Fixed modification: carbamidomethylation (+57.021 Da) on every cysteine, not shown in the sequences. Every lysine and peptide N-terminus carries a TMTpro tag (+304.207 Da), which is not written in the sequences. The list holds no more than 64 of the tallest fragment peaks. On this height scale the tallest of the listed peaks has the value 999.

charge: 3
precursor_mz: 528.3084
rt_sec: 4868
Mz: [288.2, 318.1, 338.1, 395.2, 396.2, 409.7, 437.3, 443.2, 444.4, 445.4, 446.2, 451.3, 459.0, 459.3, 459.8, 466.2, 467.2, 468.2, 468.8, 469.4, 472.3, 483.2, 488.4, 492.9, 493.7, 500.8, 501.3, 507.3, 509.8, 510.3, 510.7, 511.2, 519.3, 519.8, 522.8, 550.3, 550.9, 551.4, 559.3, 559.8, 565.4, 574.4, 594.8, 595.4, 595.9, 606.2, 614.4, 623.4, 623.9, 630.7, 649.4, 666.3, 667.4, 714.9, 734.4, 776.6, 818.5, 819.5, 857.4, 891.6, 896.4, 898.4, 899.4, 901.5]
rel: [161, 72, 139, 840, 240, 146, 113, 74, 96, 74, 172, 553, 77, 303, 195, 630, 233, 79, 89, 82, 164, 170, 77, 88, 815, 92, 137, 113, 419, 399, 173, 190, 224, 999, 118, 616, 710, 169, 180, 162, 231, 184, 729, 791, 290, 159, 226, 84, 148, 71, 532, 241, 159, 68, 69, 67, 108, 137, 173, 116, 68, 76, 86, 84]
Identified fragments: y2 at 338.1, y3 at 395.2, y3 M+1 at 396.2, b6++ at 459.3, y4 at 466.2, y4 M+1 at 467.2, b7++ at 509.8, a2 or y10++ at 519.3, b8-H2O++ at 550.3, b8++ at 559.3, y5 at 565.4, b9++ at 595.4, b10++ at 623.4, y6 at 666.3, b5 at 818.5
ID: LETLGVTVAGYR
Assignment confidence: 99%
PTMs: only the fixed ones
Elemental formula: C65[13C]7H120N16[15N]2O21
Calculated monoisotopic mass: 1581.9051 Da
Share of listed intensity explained: 35%
Backbone bonds with an ion: 6 of 11
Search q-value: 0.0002
Protein: Pseudouridine-5'-phosphate glycosidase (psuG, A0A291Q5A5)
Position in protein: 168-179
Species: Streptomyces formicae

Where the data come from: Sample: Streptomyces formicae. Sample details: material: whole-cell biomass; medium: SFM agar; time: 5 days growth. Digestion protease: trypsin. Fragmentation by CID; spectra measured on Orbitrap Eclipse. Fragment m/z values are accurate only to about 0.5.